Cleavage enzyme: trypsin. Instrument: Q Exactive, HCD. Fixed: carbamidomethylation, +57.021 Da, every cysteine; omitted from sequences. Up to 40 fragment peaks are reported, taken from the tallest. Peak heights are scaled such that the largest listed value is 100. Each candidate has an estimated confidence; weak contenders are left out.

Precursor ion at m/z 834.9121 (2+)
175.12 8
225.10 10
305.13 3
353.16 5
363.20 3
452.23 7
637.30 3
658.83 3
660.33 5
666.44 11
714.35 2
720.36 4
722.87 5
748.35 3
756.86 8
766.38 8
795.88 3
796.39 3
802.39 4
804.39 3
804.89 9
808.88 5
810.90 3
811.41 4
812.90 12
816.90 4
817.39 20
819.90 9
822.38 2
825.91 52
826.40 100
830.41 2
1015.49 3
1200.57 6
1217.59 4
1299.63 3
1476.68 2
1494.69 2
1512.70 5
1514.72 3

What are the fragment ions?
175.12: y1 +R, 363.20: y3 +TS, 1217.59: y12, 658.83: y13++ +V, 722.87: y14++ +Q, 766.38: y15++ +S, 225.10: b2 +HS, 353.16: b3 +Q, 452.23: b4 +V, 637.30: b6 +GQ, 822.38: b8 +GQ, 1494.69: b15, 830.41: y8-NH3, 1015.49: y10-NH3, 1200.57: y12-NH3, 1299.63: y13-NH3, 714.35: y14-NH3++, 1514.72: y15-NH3, 1476.68: b15-H2O, 825.91: precursor-H2O++, 826.40: precursor-NH3++

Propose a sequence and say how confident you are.
HSQVGQGQSSGPRTSR, 0.99

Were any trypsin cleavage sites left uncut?
No cut occurred after R13, so the count is 1.

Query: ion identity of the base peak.
m/z 826.40 is assigned as precursor-NH3++, that is, the whole peptide after loss of ammonia.

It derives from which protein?
Filaggrin (FLG, P20930), residues 600 to 615.